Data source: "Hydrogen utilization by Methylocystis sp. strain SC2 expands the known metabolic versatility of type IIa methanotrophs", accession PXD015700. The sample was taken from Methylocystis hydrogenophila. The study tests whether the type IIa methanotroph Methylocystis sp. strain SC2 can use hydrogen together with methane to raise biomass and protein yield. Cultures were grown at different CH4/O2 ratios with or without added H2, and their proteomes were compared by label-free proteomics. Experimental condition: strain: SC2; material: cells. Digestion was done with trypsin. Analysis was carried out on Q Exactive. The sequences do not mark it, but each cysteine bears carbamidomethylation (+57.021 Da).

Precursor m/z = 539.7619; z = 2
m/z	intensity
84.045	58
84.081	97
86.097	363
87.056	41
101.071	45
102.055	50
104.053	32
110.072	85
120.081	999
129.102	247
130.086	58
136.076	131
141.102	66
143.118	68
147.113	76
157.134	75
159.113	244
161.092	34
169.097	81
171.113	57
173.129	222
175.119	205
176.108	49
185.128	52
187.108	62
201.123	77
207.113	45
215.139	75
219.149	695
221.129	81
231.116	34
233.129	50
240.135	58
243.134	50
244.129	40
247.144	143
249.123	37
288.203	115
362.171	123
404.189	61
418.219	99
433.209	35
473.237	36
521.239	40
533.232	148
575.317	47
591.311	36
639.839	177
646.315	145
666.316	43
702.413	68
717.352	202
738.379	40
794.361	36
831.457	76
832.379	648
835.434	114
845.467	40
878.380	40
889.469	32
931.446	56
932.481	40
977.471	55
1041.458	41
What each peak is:
84.045: imm. E-18
86.097: imm. L/I
87.056: imm. N
102.055: imm. E
120.081: imm. F
157.134: int AI-28
175.119: y1
185.128: int AI
215.139: int IE-28
219.149: a2
243.134: int IE
247.144: b2
362.171: b3
404.189: y3
433.209: b4
533.232: y4
646.315: y5
717.352: y6
832.379: y7
931.446: y8
Proposed peptide: FVDAIENDR (confident)
Molecular formula: C46H71N13O17
Error: +0.1 ppm
Bond coverage: 7 of 8
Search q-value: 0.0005